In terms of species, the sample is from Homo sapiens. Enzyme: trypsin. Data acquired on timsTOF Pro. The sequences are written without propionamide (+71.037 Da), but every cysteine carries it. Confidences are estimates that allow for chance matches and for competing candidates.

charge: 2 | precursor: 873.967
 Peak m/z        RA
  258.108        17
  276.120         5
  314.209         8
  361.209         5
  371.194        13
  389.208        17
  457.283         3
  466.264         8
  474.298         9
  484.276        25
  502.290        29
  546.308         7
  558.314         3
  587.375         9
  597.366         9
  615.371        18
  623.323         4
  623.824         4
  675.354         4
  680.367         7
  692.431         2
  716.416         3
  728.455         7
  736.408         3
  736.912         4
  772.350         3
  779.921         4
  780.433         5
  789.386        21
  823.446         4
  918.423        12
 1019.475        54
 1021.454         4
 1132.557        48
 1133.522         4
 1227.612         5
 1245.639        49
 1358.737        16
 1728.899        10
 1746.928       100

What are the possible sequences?
1. TSSLLILTENENEKR	99%

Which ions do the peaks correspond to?
1746.928 (prec); 1019.475 (y8); 1245.639 (y10); 1132.557 (y9); 502.290 (b5); 484.276 (b5-H2O); 789.386 (y6); 615.371 (b6); 389.208 (b4); 258.108 (b3-H2O); 1358.737 (y11); 371.194 (b4-H2O); 918.423 (y7); 597.366 (b6-H2O); 587.375 (a6); 314.209 (int SLL); 728.455 (b7); 546.308 (y4); 276.120 (b3); 361.209 (a4); 1227.612 (y10-H2O); 675.354 (y5); 623.824 (y10^2+i); 779.921 (y13^2); 823.446 (y14^2); 623.323 (y10^2); 736.912 (y12^2+i); 736.408 (y12^2); 772.350 (y6-NH3)

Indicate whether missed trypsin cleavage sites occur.
1, located after K14.